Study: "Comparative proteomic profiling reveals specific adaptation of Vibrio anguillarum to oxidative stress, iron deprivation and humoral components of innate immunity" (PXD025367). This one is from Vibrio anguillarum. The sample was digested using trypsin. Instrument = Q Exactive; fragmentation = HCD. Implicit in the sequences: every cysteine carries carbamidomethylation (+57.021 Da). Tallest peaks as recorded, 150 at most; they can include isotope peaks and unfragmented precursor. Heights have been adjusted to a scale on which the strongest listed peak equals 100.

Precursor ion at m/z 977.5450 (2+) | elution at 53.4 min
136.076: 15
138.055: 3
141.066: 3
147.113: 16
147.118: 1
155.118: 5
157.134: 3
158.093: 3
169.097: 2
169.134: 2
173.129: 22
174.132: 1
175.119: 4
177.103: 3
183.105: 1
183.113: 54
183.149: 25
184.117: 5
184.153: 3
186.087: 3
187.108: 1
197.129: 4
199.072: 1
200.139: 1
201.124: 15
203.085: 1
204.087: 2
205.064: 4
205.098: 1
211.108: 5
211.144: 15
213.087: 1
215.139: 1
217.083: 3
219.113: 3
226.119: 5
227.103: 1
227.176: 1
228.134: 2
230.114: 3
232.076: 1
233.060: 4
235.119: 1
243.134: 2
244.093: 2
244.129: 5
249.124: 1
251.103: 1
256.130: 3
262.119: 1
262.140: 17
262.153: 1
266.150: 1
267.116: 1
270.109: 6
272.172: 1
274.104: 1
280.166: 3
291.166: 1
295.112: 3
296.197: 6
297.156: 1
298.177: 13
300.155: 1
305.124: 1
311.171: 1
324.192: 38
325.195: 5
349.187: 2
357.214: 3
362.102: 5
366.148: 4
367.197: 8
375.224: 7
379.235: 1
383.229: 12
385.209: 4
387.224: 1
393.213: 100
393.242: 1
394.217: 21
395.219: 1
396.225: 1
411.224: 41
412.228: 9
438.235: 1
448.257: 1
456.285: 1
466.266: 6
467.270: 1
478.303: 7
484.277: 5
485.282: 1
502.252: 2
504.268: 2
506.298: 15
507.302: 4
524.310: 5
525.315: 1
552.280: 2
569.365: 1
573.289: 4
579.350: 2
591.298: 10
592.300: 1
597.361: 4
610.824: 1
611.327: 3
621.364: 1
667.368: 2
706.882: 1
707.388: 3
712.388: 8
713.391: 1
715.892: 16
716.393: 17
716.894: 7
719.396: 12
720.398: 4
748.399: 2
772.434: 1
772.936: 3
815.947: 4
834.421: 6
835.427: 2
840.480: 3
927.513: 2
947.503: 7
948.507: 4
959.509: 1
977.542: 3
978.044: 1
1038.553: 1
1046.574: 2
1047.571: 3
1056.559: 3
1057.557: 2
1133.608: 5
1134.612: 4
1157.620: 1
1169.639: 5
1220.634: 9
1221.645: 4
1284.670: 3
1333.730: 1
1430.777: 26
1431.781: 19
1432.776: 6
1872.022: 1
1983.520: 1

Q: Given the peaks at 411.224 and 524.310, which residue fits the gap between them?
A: The gap is 113.086, which matches leucine or isoleucine (L/I), residue mass 113.084.

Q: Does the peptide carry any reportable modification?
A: Yes. To report: cyclisation to pyroglutamate on the N-terminus.

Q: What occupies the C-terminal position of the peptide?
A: It is lysine (K).

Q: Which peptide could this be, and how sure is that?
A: [Gln->pyro-Glu]-QVLSLPLSSVLDKSEIDK
Confidence: 0.99

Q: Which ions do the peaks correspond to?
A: 393.213 b4-H2O, 183.113 a2, 411.224 b4, 324.192 b3, 1430.777 y13, 183.149 internal LP-CO, 173.129 internal LS-CO, 394.217 b4-H2O 13C, 1431.781 y13 13C, 262.140 y2, 716.393 y13^2+ 13C, 715.892 y13^2+, 147.113 y1, 506.298 b5-H2O, 211.144 internal LP, 201.124 internal LS, 298.177 internal SLP, 719.396 y6, 383.229 a4, 591.298 y5, 1220.634 y11, 412.228 b4 13C, 947.503 y8, 375.224 y3, 716.894 y13^2+ 13C2, 296.197 a3, 1432.776 y13 13C2, 834.421 y7, 184.117 a2 13C, 244.129 y2-H2O, 524.310 b5, 211.108 b2, 325.195 b3 13C, 1133.608 y10, 484.277 internal PLSSV, 507.302 b5-H2O 13C, 1221.645 y11 13C, 385.209 internal PLSS, 948.507 y8 13C, 573.289 y5-H2O, 597.361 internal PLSSVL, 1134.612 y10 13C, 815.947 y15^2+, 720.398 y6 13C, 977.542 precursor^2+, 184.153 internal LP-CO 13C, 280.166 internal SLP-H2O, 357.214 y3-H2O, 217.083 internal SE, 169.097 internal SV-H2O, 835.427 y7 13C, 504.268 y4, 243.134 internal EI, 667.368 y12^2+, 1046.574 y9, 610.824 y11^2+, 978.044 precursor^2+ 13C, 456.285 internal VLDK, 199.072 internal SE-H2O, 485.282 internal PLSSV 13C, 187.108 internal SV, 395.219 b4-H2O 13C2, 174.132 internal LS-CO 13C, 525.315 b5 13C, 706.882 y13-H2O^2+, 592.300 y5 13C, 621.364 b6, 215.139 internal EI-CO, 772.434 y14^2+, 387.224 internal LSSV, 1333.730 y12

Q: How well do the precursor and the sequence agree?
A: Theoretical m/z = 977.5408, thus error = +4.3 ppm.

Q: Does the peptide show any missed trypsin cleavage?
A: 1, namely after K13.

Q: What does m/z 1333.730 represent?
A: Ion y12 is the peak at m/z 1333.730: the last 12 residues (LSSVLDKSEIDK), charge 1+.